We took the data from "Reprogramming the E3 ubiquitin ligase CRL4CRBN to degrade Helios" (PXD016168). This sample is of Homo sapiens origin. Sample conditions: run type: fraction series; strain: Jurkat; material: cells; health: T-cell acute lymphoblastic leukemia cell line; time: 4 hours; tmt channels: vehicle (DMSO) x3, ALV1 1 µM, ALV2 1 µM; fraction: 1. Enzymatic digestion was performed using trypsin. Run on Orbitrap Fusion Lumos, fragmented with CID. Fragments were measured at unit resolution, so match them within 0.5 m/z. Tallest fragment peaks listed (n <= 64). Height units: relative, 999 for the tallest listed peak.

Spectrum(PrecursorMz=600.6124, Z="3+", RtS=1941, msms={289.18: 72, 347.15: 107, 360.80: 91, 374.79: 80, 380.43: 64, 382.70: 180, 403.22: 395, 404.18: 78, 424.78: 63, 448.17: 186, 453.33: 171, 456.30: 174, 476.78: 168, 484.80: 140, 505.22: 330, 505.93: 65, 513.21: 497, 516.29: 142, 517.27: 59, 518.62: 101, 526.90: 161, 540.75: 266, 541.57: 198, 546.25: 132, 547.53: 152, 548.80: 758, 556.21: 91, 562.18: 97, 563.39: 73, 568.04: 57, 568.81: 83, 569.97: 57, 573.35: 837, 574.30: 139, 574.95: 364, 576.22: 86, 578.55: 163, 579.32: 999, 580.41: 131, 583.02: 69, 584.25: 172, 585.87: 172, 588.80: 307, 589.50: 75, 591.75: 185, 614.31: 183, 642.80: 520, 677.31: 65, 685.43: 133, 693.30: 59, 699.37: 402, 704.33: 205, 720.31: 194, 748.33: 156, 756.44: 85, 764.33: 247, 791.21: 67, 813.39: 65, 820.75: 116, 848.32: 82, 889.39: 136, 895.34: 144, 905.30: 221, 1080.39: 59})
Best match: (tmt)-MGQM(ox)AMGGAM(ox)GINNR
Certainty: uncertain
Competing matches: (tmt)-M(ox)GQMAMGGAM(ox)GINNR [outside chance]; (tmt)-MGQMAM(ox)GGAM(ox)GINNR [outside chance]
Localization is not certain.
Organism: Homo sapiens
Neutral mass: 1798.815 Da
Identified fragments under the best match:
ion	m/z
y5	573.35
b11^2+	642.80
b12^2+	699.37
y3	403.22
b8^2+	505.22
b9^2+	540.75
b5	764.33
y9	905.30
y6	720.31
b10^2+	614.31
y9^2+	453.33
b7^2+	476.78
b6	895.34
y4	516.29
y5 M+1	574.30
b3	546.25
y10^2+	518.62
y6^2+	360.80
b13^2+	756.44
y8	848.32
y3 M+1	404.18
y2	289.18
y7	791.21
b14^2+	813.39
y8^2+	424.78
b9	1080.39
y4 M+1	517.27
b4	693.30